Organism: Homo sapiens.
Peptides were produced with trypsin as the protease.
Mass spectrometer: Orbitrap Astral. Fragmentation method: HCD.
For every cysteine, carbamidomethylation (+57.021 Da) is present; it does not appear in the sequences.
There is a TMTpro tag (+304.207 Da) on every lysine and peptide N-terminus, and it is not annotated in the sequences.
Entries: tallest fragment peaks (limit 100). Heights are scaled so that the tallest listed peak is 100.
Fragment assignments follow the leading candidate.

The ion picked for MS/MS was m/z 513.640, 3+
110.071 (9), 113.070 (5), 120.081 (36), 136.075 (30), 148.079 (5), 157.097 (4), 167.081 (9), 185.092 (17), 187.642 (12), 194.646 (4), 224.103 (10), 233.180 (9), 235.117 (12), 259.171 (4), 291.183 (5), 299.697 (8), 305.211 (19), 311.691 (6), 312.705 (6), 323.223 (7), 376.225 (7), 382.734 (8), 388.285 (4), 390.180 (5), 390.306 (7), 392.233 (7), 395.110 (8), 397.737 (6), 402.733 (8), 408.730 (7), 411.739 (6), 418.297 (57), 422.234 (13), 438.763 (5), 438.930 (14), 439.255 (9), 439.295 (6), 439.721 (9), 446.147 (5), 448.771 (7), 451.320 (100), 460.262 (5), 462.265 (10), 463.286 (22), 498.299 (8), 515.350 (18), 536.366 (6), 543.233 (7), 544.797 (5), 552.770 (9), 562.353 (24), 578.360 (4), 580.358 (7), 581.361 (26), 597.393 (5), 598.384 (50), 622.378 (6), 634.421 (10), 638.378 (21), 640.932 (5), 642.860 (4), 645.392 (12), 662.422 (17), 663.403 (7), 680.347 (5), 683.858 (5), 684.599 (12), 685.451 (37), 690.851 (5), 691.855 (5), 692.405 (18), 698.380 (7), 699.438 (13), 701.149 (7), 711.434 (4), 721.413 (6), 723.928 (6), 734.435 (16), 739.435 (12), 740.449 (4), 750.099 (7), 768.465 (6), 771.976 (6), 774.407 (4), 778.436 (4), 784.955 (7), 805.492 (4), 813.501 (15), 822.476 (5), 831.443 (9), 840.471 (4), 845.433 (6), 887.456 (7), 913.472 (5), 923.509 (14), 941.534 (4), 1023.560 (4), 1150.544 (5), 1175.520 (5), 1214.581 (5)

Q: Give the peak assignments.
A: 451.320: y1 | 418.297: b1 | 598.384: y2 | 120.081: Imm-F | 136.075: Imm-Y | 581.361: b2 | 638.378: b3 | 305.211: intact tag | 923.509: b6-H2O | 699.438: y3 | 739.435: b4 | 299.697: y2²⁺ | 390.306: a1 | 392.233: y4-NH3²⁺ | 721.413: b4-H2O | 291.183: y2-NH3²⁺ | 822.476: b5-H2O | 840.471: b5 | 711.434: a4 | 941.534: b6

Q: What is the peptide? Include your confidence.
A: LYGTTTFK
Probability correct: 0.99